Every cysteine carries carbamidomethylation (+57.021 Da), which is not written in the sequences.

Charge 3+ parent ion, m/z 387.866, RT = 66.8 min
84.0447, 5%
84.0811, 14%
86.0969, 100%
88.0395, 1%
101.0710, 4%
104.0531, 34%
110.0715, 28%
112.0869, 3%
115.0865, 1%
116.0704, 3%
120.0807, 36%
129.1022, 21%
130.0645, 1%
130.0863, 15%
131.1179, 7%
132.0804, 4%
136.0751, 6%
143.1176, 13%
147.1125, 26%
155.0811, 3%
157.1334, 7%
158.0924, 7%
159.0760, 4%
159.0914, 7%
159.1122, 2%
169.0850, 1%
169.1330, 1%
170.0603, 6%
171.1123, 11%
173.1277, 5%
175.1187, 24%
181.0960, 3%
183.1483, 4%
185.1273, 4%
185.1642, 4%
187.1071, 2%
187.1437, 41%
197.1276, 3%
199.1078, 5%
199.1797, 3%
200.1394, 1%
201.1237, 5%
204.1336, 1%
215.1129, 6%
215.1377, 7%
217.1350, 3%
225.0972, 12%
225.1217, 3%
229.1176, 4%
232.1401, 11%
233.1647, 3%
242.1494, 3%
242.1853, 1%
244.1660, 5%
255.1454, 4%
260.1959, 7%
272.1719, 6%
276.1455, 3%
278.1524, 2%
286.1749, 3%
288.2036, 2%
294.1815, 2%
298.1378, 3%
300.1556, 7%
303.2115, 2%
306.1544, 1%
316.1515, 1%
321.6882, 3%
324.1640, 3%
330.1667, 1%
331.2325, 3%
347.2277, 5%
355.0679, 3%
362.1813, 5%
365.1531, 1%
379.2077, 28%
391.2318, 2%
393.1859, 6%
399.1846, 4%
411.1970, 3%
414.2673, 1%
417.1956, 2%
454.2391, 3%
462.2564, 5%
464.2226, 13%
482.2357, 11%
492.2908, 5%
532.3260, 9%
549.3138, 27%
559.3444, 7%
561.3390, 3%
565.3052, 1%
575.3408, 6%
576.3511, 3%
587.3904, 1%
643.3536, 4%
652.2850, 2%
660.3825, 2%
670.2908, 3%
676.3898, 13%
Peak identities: 86.0969 -> imm L/I, 104.0531 -> imm M, 110.0715 -> imm H, 112.0869 -> imm R-NH3, 120.0807 -> imm F, 143.1176 -> int GL-CO, 158.0924 -> y1-NH3, 159.0760 -> int SA, 159.1122 -> int SV-CO, 171.1123 -> int GL, 175.1187 -> y1, 187.1071 -> int SV, 215.1129 -> y2-NH3, 225.0972 -> b2, 232.1401 -> y2, 298.1378 -> b6-H2O++, 306.1544 -> b3-H2O, 324.1640 -> b3, 362.1813 -> y3-NH3, 379.2077 -> y3, 393.1859 -> b4-H2O, 411.1970 -> b4, 454.2391 -> a5, 464.2226 -> b5-H2O, 482.2357 -> b5, 492.2908 -> y4, 549.3138 -> y5, 652.2850 -> b7-H2O, 670.2908 -> b7
Peptide call: HSVSAMGLFGR
Probability: 0.99
Molecular formula: C50H80N16O14S | Explained intensity: 53% | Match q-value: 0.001 | Order taken from the database: H1-S2

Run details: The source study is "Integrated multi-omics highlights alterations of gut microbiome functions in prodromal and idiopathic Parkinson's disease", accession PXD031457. Experimental condition: organism: human gut metagenome; material: feces. Digestion protease: trypsin. The experiment used Q Exactive HF as its mass spectrometer.